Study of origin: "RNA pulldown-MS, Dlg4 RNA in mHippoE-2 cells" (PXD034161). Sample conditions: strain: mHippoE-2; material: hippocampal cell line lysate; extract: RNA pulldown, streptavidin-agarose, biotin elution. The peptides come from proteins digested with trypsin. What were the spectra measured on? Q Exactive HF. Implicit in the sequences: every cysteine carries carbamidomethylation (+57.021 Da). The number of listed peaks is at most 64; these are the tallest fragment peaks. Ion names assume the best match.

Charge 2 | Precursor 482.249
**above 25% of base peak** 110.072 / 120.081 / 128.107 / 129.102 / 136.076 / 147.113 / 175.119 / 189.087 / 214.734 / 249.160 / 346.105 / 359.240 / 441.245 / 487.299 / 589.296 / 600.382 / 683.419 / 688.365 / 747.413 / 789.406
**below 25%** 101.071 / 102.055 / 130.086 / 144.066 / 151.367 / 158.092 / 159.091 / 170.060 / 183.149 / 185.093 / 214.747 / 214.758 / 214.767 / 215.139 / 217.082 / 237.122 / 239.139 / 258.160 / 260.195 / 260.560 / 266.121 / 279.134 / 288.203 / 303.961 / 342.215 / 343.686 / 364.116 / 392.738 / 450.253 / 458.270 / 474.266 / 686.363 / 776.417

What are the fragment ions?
[(101.071, "Q immonium"), (158.092, "y1-NH3"), (175.119, "y1"), (189.087, "a2"), (217.082, "b2"), (288.203, "y2"), (342.215, "y3-NH3"), (346.105, "b3-H2O"), (359.240, "y3"), (364.116, "b3"), (450.253, "parent-CH4SO^2"), (487.299, "y4"), (600.382, "y5"), (683.419, "y6-CH4SO"), (747.413, "y6")]

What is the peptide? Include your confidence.
DTM[+15.9949]LQALR, 99%